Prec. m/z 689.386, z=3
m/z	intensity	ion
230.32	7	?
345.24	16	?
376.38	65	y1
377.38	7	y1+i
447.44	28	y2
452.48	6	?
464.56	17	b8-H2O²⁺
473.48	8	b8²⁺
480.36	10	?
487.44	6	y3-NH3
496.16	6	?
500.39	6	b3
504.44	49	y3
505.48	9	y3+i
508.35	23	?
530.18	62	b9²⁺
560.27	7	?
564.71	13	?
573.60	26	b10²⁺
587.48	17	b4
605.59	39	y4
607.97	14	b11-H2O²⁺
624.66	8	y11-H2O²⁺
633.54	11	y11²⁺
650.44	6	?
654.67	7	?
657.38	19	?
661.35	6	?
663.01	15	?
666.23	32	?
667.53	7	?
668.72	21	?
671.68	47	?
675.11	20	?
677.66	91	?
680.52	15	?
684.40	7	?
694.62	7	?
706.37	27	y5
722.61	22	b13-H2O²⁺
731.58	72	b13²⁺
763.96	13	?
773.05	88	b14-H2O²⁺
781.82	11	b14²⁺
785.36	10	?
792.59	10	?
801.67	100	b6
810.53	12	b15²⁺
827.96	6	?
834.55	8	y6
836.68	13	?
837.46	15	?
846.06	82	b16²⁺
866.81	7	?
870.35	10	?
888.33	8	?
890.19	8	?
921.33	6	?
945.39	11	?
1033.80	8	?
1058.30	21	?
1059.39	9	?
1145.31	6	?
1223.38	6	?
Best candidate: [TMT6plex]-GNVSTISGLSSQTTGAK[TMT6plex], probability 99%
Matched intensity: 59% | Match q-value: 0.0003 | From protein: Neurobeachin (NBEA, Q8NFP9) | Protein positions: 979-995 | Taxon: Homo sapiens | Observed mass: 2065.136 Da | Order not shown by the fragments: G1-V3, T5-I6, S7-G8

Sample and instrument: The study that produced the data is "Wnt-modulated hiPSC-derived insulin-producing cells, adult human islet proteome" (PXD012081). The sample derives from Homo sapiens. Experimental condition: run type: fraction series; material: hiPSC-derived pancreatic endocrine cells and adult pancreatic islets (mixed in TMT pool); extract: basic pH reversed-phase peptide fraction. Proteolysis: trypsin. MS2 spectra: CID, acquired on Orbitrap Fusion. Expect fragment mass errors of up to 0.5 m/z.